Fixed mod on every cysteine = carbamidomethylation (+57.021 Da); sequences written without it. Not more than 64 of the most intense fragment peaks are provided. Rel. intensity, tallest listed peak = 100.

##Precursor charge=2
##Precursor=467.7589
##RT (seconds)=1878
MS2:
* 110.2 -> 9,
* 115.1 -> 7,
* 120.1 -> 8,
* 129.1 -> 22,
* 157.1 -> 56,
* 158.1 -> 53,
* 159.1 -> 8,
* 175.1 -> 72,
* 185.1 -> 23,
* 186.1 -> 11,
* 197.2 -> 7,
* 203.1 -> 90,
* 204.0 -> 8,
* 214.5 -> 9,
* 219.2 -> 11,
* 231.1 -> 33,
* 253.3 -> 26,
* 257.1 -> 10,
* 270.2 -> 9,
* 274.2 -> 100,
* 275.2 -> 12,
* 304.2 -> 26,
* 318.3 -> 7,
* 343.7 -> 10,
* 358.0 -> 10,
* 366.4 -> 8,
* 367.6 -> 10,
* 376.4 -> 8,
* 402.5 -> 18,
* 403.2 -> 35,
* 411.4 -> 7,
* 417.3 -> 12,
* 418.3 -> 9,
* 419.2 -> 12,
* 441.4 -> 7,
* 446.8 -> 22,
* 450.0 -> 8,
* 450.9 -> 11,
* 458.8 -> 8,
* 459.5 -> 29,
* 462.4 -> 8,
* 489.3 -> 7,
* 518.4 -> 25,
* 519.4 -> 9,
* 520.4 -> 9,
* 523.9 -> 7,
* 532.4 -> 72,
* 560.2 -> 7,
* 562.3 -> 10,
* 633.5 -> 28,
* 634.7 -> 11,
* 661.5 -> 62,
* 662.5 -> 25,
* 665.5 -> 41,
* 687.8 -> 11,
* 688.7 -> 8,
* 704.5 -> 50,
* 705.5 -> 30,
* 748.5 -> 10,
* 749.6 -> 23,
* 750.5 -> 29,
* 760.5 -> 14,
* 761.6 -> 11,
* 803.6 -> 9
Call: LRFDEVR (near certain, 99%)
Mods: none
Elemental formula: C41H67N13O12
Mass error: +0.0 ppm
Share of listed intensity explained: 43%
Backbone bonds with an ion: 6 of 6
Measured neutral mass: 933.503 Da
Residues the ladder does not order: none
Labelled peaks: {"120.1": "imm. F", "157.1": "y1-H2O", "175.1": "y1", "253.3": "b2-NH3", "270.2": "b2", "274.2": "y2", "403.2": "y3", "411.4": "y6^2+", "417.3": "b3", "458.8": "parent-H2O^2+", "518.4": "y4", "519.4": "y4 isotope", "532.4": "b4", "661.5": "b5", "662.5": "b5 isotope", "665.5": "y5", "760.5": "b6"}

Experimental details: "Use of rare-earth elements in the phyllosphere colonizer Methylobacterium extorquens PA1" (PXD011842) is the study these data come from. The analysed material came from Methylorubrum extorquens PA1. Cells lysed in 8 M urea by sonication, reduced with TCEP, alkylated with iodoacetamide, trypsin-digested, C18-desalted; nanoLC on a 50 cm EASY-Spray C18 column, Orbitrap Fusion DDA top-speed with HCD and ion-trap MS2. The peptides come from proteins digested with trypsin. Fragment spectra were generated by HCD and measured on Orbitrap Fusion. Low-resolution MS/MS; allow 0.5 m/z on fragment masses.